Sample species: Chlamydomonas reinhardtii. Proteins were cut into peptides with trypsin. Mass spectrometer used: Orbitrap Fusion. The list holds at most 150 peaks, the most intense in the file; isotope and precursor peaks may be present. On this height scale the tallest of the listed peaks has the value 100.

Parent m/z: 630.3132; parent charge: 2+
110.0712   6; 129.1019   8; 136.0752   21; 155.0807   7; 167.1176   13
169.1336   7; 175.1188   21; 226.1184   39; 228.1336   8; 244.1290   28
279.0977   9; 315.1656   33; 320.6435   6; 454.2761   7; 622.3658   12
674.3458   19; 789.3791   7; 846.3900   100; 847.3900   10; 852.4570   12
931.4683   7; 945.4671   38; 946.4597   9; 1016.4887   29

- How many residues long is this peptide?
  It contains 13 residues.

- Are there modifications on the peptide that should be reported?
  No.

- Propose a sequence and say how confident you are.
  GSVAVGDEAEAVR (confidence 0.99)

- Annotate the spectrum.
  * 175.1188 = y(1)
* 674.3458 = y(6)
* 789.3791 = y(7)
* 846.3900 = y(8)
* 945.4671 = y(9)
* 1016.4887 = y(10)
* 244.1290 = b(3)
* 315.1656 = b(4)
* 226.1184 = b(3)-H2O
* 228.1336 = internal-AVG
* 847.3900 = y(8) 13C

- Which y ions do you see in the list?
  y1, y6, y7, y8, y9 and y10.

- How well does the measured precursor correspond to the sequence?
  Expected m/z 630.3149; deviation -2.8 ppm.